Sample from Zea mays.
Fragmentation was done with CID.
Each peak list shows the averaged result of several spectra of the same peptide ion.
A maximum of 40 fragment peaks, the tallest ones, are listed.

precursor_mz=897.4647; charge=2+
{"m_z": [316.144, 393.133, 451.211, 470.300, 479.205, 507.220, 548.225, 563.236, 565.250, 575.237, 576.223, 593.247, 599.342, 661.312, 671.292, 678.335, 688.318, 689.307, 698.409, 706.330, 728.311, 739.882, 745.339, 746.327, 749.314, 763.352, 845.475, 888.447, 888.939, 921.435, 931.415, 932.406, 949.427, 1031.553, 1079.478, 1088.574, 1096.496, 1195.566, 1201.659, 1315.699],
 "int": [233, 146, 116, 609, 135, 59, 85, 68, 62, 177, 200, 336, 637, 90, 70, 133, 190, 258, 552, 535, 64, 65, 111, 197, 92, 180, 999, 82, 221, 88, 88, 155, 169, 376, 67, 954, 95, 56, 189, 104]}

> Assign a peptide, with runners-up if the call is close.
SIDYNLGWFVEPVVR (prob. 99%)

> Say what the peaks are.
470.300 (y4), 599.342 (y5 +E), 698.409 (y6 +V), 845.475 (y7 +F), 1031.553 (y8 +W), 1088.574 (y9 +G), 1201.659 (y10 +L), 1315.699 (y11 +N), 739.882 (y12^2 +Y), 316.144 (b3 +SID), 479.205 (b4 +Y), 593.247 (b5 +N), 706.330 (b6 +L), 763.352 (b7 +G), 949.427 (b8 +W), 1096.496 (b9 +F), 1195.566 (b10 +V), 575.237 (b5-H2O), 576.223 (b5-NH3), 688.318 (b6-H2O), 689.307 (b6-NH3), 745.339 (b7-H2O), 746.327 (b7-NH3), 931.415 (b8-H2O), 932.406 (b8-NH3), 451.211 (a4), 565.250 (a5), 678.335 (a6), 921.435 (a8), 888.447 (p-H2O^2), 888.939 (p-NH3^2), 393.133 (int. DYN)

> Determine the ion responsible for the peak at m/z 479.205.
The ion b4 accounts for m/z 479.205: the first 4 residues (SIDY), charge 1+.

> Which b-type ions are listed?
b3, b4, b5, b6, b7, b8, b9 and b10.